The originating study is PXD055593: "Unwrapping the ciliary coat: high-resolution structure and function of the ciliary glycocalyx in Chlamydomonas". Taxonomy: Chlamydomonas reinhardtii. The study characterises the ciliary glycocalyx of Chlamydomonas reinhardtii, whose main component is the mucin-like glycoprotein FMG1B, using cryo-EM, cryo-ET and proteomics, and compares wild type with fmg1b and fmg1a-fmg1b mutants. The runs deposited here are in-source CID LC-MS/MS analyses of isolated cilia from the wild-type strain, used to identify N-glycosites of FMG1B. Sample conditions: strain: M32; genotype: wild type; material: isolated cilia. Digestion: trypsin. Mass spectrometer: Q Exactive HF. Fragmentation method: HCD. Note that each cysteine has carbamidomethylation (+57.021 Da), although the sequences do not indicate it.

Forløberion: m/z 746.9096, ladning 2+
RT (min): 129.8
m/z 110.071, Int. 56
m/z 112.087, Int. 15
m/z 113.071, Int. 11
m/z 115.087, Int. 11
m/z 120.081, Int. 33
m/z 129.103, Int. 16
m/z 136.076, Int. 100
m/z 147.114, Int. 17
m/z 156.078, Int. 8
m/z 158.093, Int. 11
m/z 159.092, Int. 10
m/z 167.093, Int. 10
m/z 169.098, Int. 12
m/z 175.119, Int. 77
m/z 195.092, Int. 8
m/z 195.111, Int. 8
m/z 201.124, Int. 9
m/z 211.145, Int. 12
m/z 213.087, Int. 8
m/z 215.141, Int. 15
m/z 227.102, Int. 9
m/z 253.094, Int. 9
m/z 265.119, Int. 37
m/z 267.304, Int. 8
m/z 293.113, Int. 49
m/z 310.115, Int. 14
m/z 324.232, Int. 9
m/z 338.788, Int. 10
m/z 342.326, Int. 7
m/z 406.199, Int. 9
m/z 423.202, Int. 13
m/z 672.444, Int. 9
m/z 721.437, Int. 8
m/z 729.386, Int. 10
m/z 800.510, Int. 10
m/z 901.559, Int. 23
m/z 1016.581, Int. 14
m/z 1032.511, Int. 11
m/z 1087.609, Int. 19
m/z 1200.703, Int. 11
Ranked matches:
* YELADTQTGILLR	0.99
Molecular formula: C66H109N17O22
Bonds covered: 7 of 12
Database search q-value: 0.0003
Protein match: Flagellar associated protein (CHLRE_14g614850v5, A0A2K3CXH6)
Protein's organism: Chlamydomonas reinhardtii
Neutral mass: 1491.805 Da
Labelled peaks: 112.09 immonium R-17; 136.08 immonium Y; 158.09 y(1)-17; 175.12 y(1); 265.12 a(2); 293.11 b(2); 406.20 b(3); 672.44 y(6); 800.51 y(7); 901.56 y(8); 1016.58 y(9); 1087.61 y(10); 1200.70 y(11)